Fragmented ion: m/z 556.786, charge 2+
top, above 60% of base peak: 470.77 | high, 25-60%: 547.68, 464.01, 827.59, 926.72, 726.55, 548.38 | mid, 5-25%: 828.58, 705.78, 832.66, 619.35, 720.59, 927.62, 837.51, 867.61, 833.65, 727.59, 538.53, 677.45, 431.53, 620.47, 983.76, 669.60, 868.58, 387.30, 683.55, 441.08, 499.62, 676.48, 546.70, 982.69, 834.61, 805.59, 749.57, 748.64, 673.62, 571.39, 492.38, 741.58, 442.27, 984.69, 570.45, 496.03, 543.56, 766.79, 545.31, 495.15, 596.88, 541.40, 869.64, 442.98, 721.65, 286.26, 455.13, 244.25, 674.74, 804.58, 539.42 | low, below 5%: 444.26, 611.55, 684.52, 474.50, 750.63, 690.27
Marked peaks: 547.68: p-H2O++, 464.01: y8++, 827.59: y7, 926.72: y8, 726.55: y6, 828.58: y7 isotope, 927.62: y8 isotope, 727.59: y6 isotope, 669.60: y5, 387.30: b4, 570.45: y4, 543.56: b6, 286.26: b3, 444.26: b5
Best candidate: SVVTGVEM[Oxidation]FK
Chance of being right: 0.99
Chemical formula: C49H81N11O16S
Intensity explained: 36%
Bond coverage: 5 of 9
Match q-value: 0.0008
Protein: Elongation factor Tu (SELMODRAFT_153081, D8S6G0)
Taxon: Selaginella moellendorffii
Precursor neutral mass: 1111.557 Da

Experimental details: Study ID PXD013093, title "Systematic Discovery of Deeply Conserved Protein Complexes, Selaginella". Taxon: Selaginella moellendorffii. Sample conditions: run type: fraction series; material: green tissue; extract: native protein extract, size exclusion chromatography; fraction: SEC fraction 30. The proteins underwent trypsin digestion. Instrument = Orbitrap Fusion Lumos. Fragment masses are of low resolution, good to about 0.5 m/z.